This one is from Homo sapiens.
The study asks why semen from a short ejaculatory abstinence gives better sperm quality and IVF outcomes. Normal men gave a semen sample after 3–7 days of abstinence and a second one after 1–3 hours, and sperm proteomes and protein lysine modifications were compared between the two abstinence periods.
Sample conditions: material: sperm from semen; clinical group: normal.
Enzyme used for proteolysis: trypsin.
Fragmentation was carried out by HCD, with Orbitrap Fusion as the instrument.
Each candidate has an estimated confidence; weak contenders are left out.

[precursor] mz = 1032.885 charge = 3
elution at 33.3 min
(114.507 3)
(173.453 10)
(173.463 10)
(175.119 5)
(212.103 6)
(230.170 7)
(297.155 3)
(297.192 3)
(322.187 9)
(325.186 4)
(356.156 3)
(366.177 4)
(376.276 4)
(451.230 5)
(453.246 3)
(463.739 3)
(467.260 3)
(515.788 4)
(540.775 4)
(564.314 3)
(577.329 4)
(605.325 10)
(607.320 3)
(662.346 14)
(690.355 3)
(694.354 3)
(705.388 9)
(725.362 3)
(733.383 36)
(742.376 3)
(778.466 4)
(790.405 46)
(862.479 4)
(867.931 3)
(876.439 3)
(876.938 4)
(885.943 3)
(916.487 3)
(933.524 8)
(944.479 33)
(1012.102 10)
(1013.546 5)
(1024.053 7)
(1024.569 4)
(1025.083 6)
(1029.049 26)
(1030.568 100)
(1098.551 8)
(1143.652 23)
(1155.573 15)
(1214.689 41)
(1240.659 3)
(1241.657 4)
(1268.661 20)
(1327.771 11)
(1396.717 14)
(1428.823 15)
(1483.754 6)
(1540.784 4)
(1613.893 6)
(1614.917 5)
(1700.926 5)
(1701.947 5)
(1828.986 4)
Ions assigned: 175.119 -> y1 +R | 322.187 -> y2 +F | 451.230 -> y3 +E | 564.314 -> y4 +I | 862.479 -> y7 +QGL | 933.524 -> y8 +A | 467.260 -> y8 2+ | 1030.568 -> y9 +P | 515.788 -> y9 2+ | 1143.652 -> y10 +L | 1214.689 -> y11 +A | 1327.771 -> y12 +I | 1428.823 -> y13 +T | 1613.893 -> y15 +GQ | 1700.926 -> y16 +S | 1828.986 -> y17 +Q | 605.325 -> b5 | 662.346 -> b6 +G | 733.383 -> b7 +A | 790.405 -> b8 +G | 944.479 -> b10 +PG | 1098.551 -> b12 +PG | 1155.573 -> b13 +G | 1268.661 -> b14 +L | 1396.717 -> b15 +Q | 1483.754 -> b16 +S | 1540.784 -> b17 +G | 916.487 -> y8-NH3 | 1013.546 -> y9-NH3 | 577.329 -> a5 | 705.388 -> a7 | 1240.659 -> a14 | 212.103 -> int. GPG | 297.155 -> int. PAQ | 325.186 -> int. PGGL | 366.177 -> int. PGPGG | 453.246 -> int. PGGLQ | 230.170 -> intact tag | 1241.657 -> a14 M+1
Proposed peptides:
1) [+229.1629]-GGGGFGAGPGPGGLQSGQTIALPAQGLIEFR	confident, 99%
Intensity explained: 79%; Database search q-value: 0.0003; Protein match: Transcriptional regulator protein Pur-beta (PURB, Q96QR8); Residues: 153-183; Taxon: Homo sapiens; Order not fixed by the main ion series: G1-F5, P9-G10, P11-G12, Q25-L27